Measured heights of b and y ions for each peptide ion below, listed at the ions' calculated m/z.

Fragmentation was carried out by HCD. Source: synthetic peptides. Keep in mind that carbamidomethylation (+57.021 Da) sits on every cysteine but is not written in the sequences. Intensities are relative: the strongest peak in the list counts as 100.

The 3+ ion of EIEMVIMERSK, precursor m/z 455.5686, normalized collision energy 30
147.113 10% = y1+
234.145 2% = y2+
243.134 7% = b2+
325.668 21% = y5++
372.177 3% = b3+
382.210 40% = y6++
390.246 10% = y3+
431.744 36% = y7++
497.265 23% = y8++
519.289 30% = y4+
561.786 28% = y9++
650.329 100% = y5+
763.413 60% = y6+
862.482 22% = y7+
993.522 2% = y8+

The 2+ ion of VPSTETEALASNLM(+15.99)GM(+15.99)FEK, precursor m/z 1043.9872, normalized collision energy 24
147.113 14% = y1+
385.208 14% = b4+
423.224 14% = y3+
514.251 29% = b5+
615.298 29% = b6+
627.281 29% = y5+
744.341 43% = b7+
774.316 29% = y6+
815.378 43% = b8+
887.400 14% = y7+
928.462 57% = b9+
994.453 57% = y18++
999.499 57% = b10+
1001.443 14% = y8+
1088.475 86% = y9+
1159.512 100% = y10+
1272.596 43% = y11+
1343.633 29% = y12+
1472.676 14% = y13+
1573.724 14% = y14+

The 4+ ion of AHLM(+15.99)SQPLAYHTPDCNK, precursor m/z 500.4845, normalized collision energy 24
147.113 1% = y1+
209.103 3% = b2+
235.115 3% = b4++
317.137 1% = y5++
322.187 5% = b3+
342.660 8% = b6++
367.661 1% = y6++
391.187 2% = b7++
421.186 4% = y3+
436.190 4% = y7++
439.208 20% = y11+++
469.223 18% = b4+
517.722 3% = y8++
553.240 20% = y9++
556.255 7% = b5+
580.261 4% = b15+++
609.782 11% = y10++
633.266 11% = y5+
658.309 100% = y11++
684.313 12% = b6+
734.314 6% = y6+
871.373 4% = y7+
1034.436 1% = y8+
1105.473 3% = y9+

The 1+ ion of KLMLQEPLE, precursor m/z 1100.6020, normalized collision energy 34
148.060 3% = y1+
242.186 8% = b2+
261.145 18% = y2+
358.197 84% = y3+
373.227 16% = b3+
486.311 31% = b4+
487.240 10% = y4+
614.369 30% = b5+
728.383 3% = y6+
743.412 100% = b6+
840.465 8% = b7+
859.423 1% = y7+
953.549 12% = b8+

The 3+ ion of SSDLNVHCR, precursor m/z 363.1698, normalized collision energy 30
175.071 19% = b2+
175.119 30% = y1+
236.608 20% = y3++
286.142 12% = y4++
290.098 2% = b3+
335.150 43% = y2+
343.164 31% = y5++
399.706 20% = y6++
457.219 14% = y7++
472.209 100% = y3+
500.735 8% = y8++
571.277 49% = y4+
685.320 61% = y5+
798.404 6% = y6+

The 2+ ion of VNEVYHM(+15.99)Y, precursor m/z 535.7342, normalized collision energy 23
182.081 100% = y1+
214.119 24% = b2+
329.117 3% = y2+
343.161 18% = b3+
442.230 7% = b4+
445.197 7% = b7++
466.175 10% = y3+
486.200 7% = y7++
629.239 39% = y4+
728.307 21% = y5+
857.350 40% = y6+
889.387 12% = b7+
971.393 21% = y7+

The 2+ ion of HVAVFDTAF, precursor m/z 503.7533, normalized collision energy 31
166.086 100% = y1+
237.135 23% = b2+
308.172 13% = b3+
335.171 2% = b6++
385.695 4% = b7++
407.240 46% = b4+
554.309 28% = b5+
600.266 2% = y5+
669.336 40% = b6+
770.383 27% = b7+
841.420 18% = b8+